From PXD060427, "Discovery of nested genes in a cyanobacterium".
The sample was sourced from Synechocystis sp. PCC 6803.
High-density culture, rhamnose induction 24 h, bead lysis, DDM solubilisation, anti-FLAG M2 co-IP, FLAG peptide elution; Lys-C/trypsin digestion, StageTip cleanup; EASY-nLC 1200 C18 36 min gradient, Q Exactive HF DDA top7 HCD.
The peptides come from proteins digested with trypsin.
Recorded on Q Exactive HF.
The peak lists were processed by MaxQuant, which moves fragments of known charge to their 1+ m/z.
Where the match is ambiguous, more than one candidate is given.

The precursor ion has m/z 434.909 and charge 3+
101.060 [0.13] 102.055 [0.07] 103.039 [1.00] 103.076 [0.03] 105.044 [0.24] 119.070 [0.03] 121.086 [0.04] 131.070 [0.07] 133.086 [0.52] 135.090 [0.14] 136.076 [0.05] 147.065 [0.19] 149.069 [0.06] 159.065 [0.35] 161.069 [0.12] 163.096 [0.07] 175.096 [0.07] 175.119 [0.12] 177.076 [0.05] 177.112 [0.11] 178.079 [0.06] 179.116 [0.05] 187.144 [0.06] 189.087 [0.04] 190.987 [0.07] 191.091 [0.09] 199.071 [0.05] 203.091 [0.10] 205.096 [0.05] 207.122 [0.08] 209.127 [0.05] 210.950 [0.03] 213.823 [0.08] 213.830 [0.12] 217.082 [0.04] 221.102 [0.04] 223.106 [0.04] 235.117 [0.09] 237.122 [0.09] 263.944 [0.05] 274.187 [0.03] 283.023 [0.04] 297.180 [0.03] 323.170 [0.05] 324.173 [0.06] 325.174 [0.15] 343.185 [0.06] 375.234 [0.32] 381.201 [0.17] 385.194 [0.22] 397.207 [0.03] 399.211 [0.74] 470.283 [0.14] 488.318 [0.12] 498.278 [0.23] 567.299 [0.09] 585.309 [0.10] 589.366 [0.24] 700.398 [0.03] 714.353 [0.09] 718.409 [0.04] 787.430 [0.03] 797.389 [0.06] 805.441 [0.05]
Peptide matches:
1. RNGGISETITVR (confidence 99%)
Monoisotopic mass: 1301.7052 Da | Explained intensity: 26% | Bond coverage: 8 of 11 | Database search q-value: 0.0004 | Source protein: Large ribosomal subunit protein bL19 (rplS, P36239) | Position in protein: 55-66 | Species: Synechocystis sp. | Observed mass: 1301.705 Da | Order taken from the database: R1-G4
Ion assignments:
* 175.119 = y(1) +R
* 274.187 = y(2) +V
* 375.234 = y(3) +T
* 488.318 = y(4) +I
* 589.366 = y(5) +T
* 718.409 = y(6) +E
* 805.441 = y(7) +S
* 385.194 = b(4)
* 498.278 = b(5) +I
* 585.309 = b(6) +S
* 714.353 = b(7) +E
* 179.116 = y(3)-H2O++
* 700.398 = y(6)-H2O
* 787.430 = y(7)-H2O
* 567.299 = b(6)-H2O
* 797.389 = b(8)-H2O
* 470.283 = a(5)
* 102.055 = immonium E